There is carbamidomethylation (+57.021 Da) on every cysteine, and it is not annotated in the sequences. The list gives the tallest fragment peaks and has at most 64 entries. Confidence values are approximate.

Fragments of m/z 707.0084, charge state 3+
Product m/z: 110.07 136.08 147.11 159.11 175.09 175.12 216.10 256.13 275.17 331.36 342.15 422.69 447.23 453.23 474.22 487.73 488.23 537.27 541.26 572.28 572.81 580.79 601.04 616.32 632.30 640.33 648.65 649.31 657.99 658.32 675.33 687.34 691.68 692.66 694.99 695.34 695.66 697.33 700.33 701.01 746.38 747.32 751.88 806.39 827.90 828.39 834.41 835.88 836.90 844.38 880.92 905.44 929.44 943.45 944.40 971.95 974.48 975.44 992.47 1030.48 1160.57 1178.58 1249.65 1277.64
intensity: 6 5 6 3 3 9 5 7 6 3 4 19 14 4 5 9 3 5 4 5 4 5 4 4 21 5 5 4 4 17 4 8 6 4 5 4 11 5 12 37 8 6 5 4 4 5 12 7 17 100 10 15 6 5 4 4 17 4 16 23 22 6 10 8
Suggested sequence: W(+15.99)REEQTERLEALDANSR, fair
Neutral mass: 2118.003 Da
Matched peaks: 175.12 (y1), 447.23 (y4), 675.33 (y6), 746.38 (y7), 572.81 (y10^2+), 751.88 (y13^2+), 880.92 (y15^2+), 488.23 (b3), 836.90 (b13^2+), 929.44 (b15^2+), 658.32 (y6-NH3), 342.15 (b2-NH3), 827.90 (b13-H2O^2+), 828.39 (b13-NH3^2+), 175.09 (a1), 701.01 (prec-H2O^3+)

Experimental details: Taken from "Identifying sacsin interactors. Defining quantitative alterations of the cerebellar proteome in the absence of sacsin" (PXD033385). The study covers Homo sapiens and Mus musculus. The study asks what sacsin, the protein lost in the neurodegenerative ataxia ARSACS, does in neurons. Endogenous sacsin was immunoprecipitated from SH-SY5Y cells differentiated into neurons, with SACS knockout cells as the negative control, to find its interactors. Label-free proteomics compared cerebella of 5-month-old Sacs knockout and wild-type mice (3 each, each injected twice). Recorded for this sample: strain: C57BL/6; material: cerebellum; genotype: wild type; extract: whole tissue lysate (8 M urea); method: Orbitrap Exploris 480. The protease here was trypsin. The fragmentation method was HCD.